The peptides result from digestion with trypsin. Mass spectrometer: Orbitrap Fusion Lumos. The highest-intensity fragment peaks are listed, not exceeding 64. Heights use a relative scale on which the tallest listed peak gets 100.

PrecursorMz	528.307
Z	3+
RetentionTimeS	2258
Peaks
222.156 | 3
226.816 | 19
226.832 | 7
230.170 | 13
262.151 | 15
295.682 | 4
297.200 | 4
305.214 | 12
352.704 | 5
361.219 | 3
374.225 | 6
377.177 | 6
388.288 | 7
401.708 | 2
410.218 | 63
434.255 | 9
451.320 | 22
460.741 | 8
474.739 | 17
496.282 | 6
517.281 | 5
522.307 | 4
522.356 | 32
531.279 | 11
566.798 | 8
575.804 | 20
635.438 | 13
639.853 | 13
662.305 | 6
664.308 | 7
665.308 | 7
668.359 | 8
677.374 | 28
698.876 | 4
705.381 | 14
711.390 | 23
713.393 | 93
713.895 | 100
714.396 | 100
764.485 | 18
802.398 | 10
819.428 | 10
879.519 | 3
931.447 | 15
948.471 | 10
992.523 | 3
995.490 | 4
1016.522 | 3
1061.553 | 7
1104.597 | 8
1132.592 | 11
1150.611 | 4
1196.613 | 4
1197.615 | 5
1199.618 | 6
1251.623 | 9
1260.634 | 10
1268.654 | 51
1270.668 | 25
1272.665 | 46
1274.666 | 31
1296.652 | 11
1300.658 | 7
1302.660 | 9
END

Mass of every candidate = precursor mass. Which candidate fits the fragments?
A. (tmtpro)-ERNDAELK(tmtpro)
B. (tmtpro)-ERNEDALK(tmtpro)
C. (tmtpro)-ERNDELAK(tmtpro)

C

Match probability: 99%
Matched peaks: 451.320 = y1, 522.356 = y2, 635.438 = y3, 764.485 = y4, 434.255 = b1, 295.682 = b2++, 352.704 = b3++, 819.428 = b4, 410.218 = b4++, 948.471 = b5, 474.739 = b5++, 1061.553 = b6, 531.279 = b6++, 1132.592 = b7, 566.798 = b7++, 802.398 = b4-NH3, 401.708 = b4-NH3++, 931.447 = b5-NH3, 1104.597 = a7, 522.307 = parent-H2O+++, 305.214 = cleaved tag